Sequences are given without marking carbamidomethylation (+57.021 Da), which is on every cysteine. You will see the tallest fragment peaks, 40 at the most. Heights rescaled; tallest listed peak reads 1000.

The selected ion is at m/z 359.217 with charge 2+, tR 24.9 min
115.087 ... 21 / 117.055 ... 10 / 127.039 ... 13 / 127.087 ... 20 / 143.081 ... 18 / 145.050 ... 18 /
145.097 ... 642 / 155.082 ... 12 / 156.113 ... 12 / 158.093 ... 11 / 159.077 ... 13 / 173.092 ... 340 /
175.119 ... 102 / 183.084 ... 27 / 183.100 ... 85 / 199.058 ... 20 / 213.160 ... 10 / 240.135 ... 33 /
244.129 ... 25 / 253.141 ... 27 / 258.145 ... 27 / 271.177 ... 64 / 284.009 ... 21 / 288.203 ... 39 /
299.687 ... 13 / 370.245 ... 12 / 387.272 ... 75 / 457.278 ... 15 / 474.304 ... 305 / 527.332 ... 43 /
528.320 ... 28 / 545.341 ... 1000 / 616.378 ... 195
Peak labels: 175.12 = y1+ +R, 288.20 = y2+ +I, 387.27 = y3+ +V, 474.30 = y4+ +S, 545.34 = y5+ +A, 616.38 = y6+ +A, 173.09 = b2+ +TA, 244.13 = b3+ +A, 158.09 = y1-NH3+, 271.18 = y2-NH3+, 370.25 = y3-NH3+, 457.28 = y4-NH3+, 527.33 = y5-H2O+, 299.69 = y6-H2O++, 155.08 = b2-H2O+, 145.10 = a2+, 115.09 = int. AA-CO, 143.08 = int. AA, 159.08 = int. AS, 213.16 = int. VI, 240.14 = int. ASV-H2O, 258.15 = int. ASV
Top hit: TAASVIR
Est. probability: 0.98
Elemental formula: C30H56N10O10; Theoretical neutral mass: 716.4181 Da; Intensity explained: 91%; Residues whose order the peaks leave open: none

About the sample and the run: Species: Homo sapiens. Precursor fragmentation: HCD.